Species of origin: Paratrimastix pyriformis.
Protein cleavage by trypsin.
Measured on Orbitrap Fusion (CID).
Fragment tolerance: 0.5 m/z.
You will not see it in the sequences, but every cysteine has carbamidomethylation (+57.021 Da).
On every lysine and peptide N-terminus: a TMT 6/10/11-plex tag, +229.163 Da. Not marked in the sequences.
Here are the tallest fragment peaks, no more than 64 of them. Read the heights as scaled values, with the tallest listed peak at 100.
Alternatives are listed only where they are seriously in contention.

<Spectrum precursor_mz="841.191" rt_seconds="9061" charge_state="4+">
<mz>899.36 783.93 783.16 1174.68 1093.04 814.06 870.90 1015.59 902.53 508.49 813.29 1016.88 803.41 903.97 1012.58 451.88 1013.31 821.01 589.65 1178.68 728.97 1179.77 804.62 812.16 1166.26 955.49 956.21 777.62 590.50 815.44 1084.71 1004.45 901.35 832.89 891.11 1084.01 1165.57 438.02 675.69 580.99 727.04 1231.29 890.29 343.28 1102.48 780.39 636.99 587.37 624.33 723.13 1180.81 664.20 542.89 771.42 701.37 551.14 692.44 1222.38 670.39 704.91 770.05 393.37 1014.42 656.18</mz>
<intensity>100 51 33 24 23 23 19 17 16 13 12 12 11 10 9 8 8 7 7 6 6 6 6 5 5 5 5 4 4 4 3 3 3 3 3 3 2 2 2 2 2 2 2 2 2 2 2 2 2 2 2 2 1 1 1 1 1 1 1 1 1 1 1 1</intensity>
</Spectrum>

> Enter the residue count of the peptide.
It has 26 residues.

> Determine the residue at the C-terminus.
Arginine (R).

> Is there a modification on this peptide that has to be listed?
The answer is no.

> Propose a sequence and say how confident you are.
LPFSEVIYCNIGNPQQLNQHPITFFR (99%)

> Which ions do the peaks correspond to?
y(15)(2+): 899.36
y(19)(3+): 783.16
y(18)(2+) or b(17)-H2O(2+): 1093.04
y(14)(2+): 870.90
b(7): 1015.59
b(6): 902.53
b(7)(2+): 508.49
y(13)(2+): 813.29
b(5): 803.41
y(17)(2+): 1012.58
b(6)(2+): 451.88
b(8): 1178.68
y(16)(2+): 955.49
b(1): 343.28